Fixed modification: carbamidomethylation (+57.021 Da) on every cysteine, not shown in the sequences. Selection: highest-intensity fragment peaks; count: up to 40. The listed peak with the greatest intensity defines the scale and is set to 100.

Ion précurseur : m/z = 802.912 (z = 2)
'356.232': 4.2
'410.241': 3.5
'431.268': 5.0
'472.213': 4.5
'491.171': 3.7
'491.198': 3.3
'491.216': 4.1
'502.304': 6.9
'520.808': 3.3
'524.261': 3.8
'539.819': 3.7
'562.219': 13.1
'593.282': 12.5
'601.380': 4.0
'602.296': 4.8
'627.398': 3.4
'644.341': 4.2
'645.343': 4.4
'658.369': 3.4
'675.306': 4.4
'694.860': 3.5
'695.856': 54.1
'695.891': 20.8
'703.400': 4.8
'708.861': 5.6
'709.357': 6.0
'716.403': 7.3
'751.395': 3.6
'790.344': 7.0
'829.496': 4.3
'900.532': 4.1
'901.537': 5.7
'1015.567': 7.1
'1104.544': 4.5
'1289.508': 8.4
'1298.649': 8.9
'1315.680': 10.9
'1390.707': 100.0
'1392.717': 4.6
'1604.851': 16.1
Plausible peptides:
1. LTPDYDALDVANKIG (very likely)
Mods: none
Matched intensity: 58%
Backbone bonds with an ion: 9 of 14
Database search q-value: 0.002
Measured neutral mass: 1603.809 Da
Peptide ends: one end was not made by the enzyme
Fragment ions: int NKI at 356.232, y(4) at 431.268, y(5) at 502.304, int PDYDA at 562.219, y(6) at 601.380, int PDYDAL at 675.306, y(13)^2 at 695.856, b(13)^2 at 708.861, b(13)^2 isotope at 709.357, y(7) at 716.403, y(8) at 829.496, y(9) at 900.532, y(10) at 1015.567, y(13) at 1390.707

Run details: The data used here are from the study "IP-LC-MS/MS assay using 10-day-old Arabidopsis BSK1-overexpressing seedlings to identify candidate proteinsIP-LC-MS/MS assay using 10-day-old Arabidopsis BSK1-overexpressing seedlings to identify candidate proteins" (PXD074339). Species sampled: Arabidopsis thaliana. The study seeks proteins that interact with the kinase BSK1 in Arabidopsis. Experimental condition: material: seedlings; time: 10 days; extract: anti-GFP immunoprecipitation. Proteins were subjected to digestion with trypsin. The instrument in this experiment was timsTOF Pro; ions were fragmented by CID.